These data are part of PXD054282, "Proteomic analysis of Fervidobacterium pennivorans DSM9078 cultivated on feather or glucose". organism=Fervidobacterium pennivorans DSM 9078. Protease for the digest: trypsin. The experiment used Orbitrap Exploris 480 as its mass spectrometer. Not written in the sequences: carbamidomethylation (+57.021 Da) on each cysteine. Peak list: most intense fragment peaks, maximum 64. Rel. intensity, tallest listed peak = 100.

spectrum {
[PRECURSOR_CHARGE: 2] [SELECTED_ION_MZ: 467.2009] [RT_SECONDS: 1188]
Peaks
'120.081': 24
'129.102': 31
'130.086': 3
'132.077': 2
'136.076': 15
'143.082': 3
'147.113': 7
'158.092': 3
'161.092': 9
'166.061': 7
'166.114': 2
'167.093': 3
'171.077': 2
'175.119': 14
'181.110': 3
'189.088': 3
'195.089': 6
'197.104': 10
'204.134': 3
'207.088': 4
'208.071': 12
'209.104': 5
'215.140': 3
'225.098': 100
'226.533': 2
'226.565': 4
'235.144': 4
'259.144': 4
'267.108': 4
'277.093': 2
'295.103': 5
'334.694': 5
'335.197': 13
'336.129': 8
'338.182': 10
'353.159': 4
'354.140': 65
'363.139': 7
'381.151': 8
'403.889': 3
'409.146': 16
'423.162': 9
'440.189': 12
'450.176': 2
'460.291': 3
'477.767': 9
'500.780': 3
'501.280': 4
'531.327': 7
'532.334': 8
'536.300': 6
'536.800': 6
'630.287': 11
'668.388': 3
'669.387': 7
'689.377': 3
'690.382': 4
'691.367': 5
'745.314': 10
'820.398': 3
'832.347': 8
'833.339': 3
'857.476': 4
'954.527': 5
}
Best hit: TSDYEYR - probable
PTMs: none | Error: -0.4 ppm | Cleavages seen: 5 of 6 | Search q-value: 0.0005 | Protein match: phosphoenolpyruvate carboxykinase (ATP) (Ferpe_1804, H9UEB4) | Position in protein: 495-501
Peak identities: imm(Y) at 136.08, y(1)-NH3 at 158.09, a(2) at 161.09, b(2)-H2O at 171.08, y(1) at 175.12, b(2) at 189.09, y(2) at 338.18, y(4) at 630.29, y(5) at 745.31, y(6) at 832.35